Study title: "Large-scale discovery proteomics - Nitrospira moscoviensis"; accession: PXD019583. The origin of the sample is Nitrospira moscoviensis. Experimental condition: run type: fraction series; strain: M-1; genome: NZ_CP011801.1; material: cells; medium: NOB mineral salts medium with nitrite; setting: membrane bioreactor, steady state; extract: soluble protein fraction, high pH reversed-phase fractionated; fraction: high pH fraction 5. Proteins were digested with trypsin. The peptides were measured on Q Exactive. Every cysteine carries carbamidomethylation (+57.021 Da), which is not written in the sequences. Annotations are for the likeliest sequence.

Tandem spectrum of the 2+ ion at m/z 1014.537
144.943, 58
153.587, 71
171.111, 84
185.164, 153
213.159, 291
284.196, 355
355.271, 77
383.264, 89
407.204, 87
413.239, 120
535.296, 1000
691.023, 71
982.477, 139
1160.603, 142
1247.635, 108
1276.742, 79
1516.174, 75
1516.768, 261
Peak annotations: int AV = 171.111 | a2 = 185.164 | b2 = 213.159 | b3 = 284.196 | a4 = 355.271 | b4 = 383.264 | int IAVE = 413.239 | y5 = 535.296 | y12 = 1160.603 | y13 = 1247.635 | y16 = 1516.768
Putative peptide: VIAVEPATSPVLSGGDPGPHK
Est. probability: 0.90
Elemental formula: C90H146N24O29 | Calculated monoisotopic mass: 2027.0688 Da | Backbone bonds with an ion: 7 of 20 | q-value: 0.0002